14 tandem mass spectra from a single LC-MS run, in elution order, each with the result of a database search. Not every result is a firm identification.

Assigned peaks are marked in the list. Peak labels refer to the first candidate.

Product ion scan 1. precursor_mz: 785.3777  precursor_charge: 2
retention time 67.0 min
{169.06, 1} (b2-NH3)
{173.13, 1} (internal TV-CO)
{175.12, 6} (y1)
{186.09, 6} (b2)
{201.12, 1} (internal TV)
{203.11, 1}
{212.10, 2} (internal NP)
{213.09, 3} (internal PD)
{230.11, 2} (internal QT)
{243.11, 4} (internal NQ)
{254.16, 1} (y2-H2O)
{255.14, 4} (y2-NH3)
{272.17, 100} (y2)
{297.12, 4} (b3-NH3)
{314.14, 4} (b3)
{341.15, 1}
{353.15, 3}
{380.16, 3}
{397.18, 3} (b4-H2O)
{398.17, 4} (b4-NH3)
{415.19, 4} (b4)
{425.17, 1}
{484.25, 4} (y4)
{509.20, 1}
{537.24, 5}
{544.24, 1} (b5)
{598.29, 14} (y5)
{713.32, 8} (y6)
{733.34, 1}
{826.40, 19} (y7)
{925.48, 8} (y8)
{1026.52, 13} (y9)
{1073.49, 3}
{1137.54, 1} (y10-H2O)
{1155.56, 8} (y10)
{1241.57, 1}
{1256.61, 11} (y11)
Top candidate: ANQTETVLDNPDPR
How sure: very high

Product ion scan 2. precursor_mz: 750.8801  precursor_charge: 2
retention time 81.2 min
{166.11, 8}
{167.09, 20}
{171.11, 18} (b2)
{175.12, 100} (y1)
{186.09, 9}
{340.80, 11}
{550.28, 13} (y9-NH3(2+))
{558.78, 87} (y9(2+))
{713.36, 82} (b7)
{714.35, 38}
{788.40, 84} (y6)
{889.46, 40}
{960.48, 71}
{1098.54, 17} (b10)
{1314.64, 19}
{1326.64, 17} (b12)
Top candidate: AVVDRGDWAQVER
How sure: high

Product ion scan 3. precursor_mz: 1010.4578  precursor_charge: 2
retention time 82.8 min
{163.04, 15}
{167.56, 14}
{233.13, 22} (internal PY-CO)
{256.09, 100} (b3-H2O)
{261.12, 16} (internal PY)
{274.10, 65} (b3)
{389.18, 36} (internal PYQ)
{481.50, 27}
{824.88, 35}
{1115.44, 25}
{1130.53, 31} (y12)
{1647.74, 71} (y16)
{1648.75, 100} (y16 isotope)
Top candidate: GSEVPYQEASSSGATSTSFK
How sure: low

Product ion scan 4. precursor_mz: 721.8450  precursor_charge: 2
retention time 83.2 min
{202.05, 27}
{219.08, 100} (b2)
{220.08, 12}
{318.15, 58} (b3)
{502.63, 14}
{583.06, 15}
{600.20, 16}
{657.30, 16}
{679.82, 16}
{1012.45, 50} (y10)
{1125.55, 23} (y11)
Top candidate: AM[Oxidation]VIGTTGFSADEK
How sure: low

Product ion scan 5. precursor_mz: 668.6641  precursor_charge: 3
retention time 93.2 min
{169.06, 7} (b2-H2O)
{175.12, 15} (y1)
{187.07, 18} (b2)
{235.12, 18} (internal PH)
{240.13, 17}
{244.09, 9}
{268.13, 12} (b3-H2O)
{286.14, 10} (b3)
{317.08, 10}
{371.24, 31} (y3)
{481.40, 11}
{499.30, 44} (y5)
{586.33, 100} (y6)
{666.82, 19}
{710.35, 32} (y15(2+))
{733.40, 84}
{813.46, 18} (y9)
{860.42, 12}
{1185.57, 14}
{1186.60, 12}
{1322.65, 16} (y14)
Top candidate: EGVEGLPHGDEAGGLSGAPVR
How sure: very high

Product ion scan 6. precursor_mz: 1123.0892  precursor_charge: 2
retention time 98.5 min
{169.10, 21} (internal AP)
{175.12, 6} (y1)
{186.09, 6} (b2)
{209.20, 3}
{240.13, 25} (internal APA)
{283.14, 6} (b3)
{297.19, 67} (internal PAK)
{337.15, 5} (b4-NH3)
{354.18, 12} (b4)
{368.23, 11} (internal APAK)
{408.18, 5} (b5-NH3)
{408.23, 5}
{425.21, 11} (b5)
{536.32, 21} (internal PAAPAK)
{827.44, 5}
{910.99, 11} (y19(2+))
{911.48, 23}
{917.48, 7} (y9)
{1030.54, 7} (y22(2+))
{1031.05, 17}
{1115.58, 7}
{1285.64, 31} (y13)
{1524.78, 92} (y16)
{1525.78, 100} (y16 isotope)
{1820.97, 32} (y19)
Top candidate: NAPAAPAKPAAPAAEAPIFAAGDR
How sure: high

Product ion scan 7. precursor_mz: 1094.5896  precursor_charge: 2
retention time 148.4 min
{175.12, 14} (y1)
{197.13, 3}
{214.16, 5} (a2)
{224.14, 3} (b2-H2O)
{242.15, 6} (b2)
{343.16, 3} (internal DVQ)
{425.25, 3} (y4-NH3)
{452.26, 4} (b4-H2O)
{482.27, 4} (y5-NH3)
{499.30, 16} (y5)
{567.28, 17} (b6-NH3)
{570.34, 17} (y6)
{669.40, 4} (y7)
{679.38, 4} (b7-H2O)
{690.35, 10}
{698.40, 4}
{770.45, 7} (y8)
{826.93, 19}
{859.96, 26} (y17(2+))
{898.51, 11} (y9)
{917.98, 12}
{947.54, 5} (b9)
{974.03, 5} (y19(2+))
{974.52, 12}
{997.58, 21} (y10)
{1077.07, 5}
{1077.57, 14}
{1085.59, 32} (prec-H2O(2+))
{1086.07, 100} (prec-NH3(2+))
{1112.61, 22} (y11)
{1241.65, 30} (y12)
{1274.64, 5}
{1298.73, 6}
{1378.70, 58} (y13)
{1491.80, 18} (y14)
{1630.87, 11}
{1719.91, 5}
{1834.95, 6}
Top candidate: QLLDGGLLHEDVQTVAGPGLR
How sure: very high

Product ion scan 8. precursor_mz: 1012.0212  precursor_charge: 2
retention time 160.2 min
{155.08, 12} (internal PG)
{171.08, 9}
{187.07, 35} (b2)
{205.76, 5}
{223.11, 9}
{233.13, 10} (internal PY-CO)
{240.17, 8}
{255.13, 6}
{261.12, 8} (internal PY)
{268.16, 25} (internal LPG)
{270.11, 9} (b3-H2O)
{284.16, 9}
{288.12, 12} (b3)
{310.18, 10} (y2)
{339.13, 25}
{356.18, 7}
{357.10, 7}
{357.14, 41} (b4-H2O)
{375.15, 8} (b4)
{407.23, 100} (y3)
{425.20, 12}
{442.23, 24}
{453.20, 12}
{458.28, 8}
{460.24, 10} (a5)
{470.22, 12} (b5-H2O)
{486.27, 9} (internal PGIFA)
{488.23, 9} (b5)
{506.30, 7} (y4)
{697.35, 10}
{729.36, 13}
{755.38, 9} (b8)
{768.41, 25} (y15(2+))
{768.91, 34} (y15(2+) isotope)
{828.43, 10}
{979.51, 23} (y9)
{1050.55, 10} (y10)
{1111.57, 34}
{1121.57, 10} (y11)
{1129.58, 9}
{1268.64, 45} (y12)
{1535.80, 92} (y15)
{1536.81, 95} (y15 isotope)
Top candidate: GETSLPGIFAAGDVTTVPYK
How sure: very high

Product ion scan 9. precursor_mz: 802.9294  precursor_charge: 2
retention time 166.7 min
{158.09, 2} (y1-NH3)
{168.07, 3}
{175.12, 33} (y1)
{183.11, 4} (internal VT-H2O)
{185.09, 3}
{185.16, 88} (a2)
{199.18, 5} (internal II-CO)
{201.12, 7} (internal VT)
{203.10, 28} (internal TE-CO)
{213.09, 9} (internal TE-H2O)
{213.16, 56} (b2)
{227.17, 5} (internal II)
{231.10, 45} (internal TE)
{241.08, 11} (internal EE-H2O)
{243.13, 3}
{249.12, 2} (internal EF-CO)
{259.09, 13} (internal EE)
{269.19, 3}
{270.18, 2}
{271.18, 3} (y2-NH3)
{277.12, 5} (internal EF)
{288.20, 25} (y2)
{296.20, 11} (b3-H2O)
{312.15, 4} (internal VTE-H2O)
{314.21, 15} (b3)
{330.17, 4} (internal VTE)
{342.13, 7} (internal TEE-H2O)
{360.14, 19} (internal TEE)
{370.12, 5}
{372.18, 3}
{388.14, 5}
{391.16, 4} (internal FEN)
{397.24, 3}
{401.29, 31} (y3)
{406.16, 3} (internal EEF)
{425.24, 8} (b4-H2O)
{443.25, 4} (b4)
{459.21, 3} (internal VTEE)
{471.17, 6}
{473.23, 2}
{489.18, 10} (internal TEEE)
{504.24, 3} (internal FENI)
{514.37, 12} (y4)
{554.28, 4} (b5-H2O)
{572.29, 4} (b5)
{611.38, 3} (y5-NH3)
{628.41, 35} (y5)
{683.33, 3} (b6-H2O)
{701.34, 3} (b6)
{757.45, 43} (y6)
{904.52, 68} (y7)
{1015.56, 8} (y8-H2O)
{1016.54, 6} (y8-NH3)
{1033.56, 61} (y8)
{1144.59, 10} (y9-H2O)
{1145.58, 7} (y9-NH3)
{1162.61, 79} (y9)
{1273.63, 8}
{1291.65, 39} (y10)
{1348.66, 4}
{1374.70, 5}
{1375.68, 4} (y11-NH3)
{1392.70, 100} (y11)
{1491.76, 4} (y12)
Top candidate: LVTEEEFENIIIR
How sure: very high

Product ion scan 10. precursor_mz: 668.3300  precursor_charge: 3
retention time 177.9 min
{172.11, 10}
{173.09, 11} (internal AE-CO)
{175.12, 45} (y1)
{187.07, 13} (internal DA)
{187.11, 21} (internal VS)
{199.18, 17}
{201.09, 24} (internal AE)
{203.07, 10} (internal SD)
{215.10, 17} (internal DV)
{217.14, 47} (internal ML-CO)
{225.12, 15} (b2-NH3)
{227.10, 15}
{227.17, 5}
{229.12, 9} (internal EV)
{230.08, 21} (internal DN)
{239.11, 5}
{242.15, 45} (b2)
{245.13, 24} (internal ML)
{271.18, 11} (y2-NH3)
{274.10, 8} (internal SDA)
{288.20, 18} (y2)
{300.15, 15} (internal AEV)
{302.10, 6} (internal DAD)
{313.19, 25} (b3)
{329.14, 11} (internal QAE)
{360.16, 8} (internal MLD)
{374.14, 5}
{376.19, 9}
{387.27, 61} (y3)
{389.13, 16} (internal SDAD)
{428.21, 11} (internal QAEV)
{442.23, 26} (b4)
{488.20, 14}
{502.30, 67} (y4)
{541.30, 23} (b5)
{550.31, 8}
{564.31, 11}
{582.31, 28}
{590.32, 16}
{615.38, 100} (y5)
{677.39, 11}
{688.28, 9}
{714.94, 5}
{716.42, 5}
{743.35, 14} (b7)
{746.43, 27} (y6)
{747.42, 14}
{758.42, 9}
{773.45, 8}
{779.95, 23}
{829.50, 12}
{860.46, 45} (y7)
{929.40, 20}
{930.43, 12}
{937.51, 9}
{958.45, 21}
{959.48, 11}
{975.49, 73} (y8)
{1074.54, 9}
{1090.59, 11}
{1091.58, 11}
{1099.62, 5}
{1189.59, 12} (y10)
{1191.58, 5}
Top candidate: LQAEVSDADVDNMLDVLR
How sure: very high

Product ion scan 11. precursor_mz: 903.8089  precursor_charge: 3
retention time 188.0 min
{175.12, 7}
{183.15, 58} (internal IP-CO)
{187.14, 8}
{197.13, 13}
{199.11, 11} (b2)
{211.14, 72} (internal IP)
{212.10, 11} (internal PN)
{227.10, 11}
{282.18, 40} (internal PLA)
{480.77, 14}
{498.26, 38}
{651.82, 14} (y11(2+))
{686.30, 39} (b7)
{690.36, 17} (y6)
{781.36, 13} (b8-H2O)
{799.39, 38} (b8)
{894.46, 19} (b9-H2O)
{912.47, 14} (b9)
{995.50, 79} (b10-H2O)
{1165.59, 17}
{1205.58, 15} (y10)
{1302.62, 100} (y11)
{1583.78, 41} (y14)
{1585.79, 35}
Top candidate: TPASVDDILTIPLAPNTNWTAEEIK
How sure: high

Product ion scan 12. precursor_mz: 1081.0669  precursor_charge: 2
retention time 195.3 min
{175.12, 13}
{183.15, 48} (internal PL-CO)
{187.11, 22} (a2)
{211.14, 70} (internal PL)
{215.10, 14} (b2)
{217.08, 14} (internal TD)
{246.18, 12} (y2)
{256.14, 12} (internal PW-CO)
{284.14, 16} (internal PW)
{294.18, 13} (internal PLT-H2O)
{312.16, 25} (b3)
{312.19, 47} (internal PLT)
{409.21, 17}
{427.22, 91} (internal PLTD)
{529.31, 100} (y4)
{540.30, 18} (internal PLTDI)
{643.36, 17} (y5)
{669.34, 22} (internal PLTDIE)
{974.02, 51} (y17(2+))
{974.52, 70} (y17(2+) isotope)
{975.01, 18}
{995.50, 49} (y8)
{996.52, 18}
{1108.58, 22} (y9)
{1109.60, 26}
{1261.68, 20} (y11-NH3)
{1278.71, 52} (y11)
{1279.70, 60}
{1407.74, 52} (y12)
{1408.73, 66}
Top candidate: DVPLTDIEGLISQHNPWVK
How sure: very high

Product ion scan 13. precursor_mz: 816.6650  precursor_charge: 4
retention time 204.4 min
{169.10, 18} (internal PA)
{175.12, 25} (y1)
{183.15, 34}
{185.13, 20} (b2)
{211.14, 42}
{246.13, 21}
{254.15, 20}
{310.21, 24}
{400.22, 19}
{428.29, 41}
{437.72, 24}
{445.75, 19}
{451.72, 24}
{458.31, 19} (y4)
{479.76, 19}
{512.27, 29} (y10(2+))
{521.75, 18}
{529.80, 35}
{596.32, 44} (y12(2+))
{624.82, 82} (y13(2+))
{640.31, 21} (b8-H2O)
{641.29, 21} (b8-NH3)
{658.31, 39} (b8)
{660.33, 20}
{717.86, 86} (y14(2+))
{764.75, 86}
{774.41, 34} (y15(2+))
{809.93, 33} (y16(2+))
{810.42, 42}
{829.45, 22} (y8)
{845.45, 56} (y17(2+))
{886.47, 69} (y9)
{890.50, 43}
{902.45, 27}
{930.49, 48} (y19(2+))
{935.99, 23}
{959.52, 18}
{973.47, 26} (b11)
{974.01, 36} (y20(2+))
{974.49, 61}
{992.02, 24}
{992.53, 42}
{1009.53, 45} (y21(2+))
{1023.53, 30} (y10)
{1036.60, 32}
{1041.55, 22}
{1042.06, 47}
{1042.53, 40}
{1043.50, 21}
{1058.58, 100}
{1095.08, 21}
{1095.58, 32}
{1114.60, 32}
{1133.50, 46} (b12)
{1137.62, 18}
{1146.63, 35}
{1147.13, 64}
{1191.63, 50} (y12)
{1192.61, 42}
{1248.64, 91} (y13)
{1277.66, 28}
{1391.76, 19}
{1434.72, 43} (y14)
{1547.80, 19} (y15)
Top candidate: LAGSSGANPFAC[Carbamidomethyl]IASGIAALWGPAHGGANEAVLR
How sure: very high

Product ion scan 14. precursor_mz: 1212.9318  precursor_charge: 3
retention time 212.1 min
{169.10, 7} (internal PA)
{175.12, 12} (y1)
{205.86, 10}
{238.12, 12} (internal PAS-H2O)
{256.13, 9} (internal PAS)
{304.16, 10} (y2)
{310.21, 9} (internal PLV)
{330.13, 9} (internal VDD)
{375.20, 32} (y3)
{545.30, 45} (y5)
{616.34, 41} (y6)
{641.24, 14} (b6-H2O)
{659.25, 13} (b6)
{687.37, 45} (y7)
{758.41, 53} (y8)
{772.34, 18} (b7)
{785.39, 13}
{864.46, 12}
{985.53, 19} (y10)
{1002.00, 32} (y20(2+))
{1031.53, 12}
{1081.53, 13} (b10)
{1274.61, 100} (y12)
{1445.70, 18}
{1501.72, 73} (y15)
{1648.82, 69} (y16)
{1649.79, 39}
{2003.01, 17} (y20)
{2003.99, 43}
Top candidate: EAVDDELPLVAYFATPASVFGGIC[Carbamidomethyl]ENLAAAGLAER
How sure: high

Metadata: Organism of origin: Pseudomonas aeruginosa PAO1. Sample details: material: cells; medium: M9 minimal medium; time: 16 h (mid-log phase). Digestion: trypsin. Analysis was carried out on Q Exactive.